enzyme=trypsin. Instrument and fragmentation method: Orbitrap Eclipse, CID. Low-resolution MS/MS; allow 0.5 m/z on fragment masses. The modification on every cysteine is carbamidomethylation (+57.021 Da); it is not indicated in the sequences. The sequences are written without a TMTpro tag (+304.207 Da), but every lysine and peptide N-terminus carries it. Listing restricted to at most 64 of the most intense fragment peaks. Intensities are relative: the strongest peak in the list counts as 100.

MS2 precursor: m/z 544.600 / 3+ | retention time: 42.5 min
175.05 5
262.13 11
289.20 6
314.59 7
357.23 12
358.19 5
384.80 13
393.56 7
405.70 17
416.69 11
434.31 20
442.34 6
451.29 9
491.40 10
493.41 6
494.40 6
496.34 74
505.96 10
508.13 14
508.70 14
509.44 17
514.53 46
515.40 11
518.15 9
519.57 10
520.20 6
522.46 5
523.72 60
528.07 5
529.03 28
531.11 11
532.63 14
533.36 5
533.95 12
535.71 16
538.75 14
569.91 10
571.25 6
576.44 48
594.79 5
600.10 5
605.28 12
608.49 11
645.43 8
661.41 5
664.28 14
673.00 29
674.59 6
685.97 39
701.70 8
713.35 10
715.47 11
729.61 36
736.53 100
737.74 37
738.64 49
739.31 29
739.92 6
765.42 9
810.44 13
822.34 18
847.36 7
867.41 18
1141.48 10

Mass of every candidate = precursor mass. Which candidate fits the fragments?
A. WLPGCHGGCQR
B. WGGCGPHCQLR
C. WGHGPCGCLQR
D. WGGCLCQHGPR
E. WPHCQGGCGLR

Answer B: WGGCGPHCQLR. Matching the b and y ions to the spectrum gives 11 for A, 20 for B, 9 for C, 11 for D and 8 for E.

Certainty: 0.99
Fragment ions: 175.05 = y1, 357.23 = y5++, 405.70 = y6++, 434.31 = y7++, 451.29 = b6-H2O++, 491.40 = b1, 514.53 = y8++, 529.03 = b7++, 538.75 = precursor-H2O+++, 571.25 = y10++, 576.44 = y4, 605.28 = b3, 673.00 = b9++, 713.35 = y5, 729.61 = b10++, 765.42 = b4, 810.44 = y6, 822.34 = b5, 867.41 = y7, 1141.48 = y10